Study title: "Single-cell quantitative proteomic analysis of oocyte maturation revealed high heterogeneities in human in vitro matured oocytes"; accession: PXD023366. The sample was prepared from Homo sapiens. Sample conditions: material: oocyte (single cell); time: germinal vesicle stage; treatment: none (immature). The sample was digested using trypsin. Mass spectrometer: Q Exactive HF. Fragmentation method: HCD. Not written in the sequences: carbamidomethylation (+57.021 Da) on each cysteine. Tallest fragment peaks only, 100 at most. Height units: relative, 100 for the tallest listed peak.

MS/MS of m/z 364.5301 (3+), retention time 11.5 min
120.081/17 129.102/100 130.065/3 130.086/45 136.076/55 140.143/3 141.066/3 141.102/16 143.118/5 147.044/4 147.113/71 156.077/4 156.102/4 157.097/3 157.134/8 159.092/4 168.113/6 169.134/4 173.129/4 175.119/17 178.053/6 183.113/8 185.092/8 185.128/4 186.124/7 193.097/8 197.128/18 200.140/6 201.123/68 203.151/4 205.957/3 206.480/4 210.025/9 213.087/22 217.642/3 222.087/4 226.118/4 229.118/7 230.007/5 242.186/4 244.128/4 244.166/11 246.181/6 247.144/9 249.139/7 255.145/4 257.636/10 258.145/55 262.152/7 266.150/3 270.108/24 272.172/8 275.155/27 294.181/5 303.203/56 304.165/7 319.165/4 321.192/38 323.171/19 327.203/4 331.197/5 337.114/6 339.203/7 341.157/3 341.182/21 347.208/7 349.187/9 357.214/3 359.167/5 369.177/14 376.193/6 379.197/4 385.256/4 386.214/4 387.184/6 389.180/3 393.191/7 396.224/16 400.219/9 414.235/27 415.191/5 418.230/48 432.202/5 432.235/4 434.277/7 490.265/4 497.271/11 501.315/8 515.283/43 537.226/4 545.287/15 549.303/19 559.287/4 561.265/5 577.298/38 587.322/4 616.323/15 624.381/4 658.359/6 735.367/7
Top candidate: DLKGYPDGVK - firm
Calculated mass: 1090.5659 Da
Precursor mass error: +2.4 ppm
Explained intensity: 61%
Bond coverage: 8 of 9
Source protein: Transducin-like enhancer protein 6 (TLE6, Q9H808)
Neutral mass: 1090.568 Da
Order not shown by the fragments: D1-L2
What each peak is:
129.102  y1-H2O+
147.113  y1+
201.123  a2+
303.203  y3+
136.076  immonium Y
258.145  y5++
418.230  y4+
130.086  y1-NH3+
515.283  y5+
577.298  b5+
414.235  b4+
270.108  internal PDG
213.087  internal PD
549.303  a5+
396.224  b4-H2O+
369.177  internal PDGV
497.271  y5-H2O+
400.219  y4-H2O+
349.187  internal KGY
185.092  internal PD-CO
229.118  b2+
735.367  y7+
186.124  internal KG
339.203  b3-H2O+
249.139  y5-H2O++
246.181  y2+
415.191  b8-NH3++
432.235  y8++
559.287  b5-H2O+
242.186  internal LK
357.214  b3+
157.097  internal GV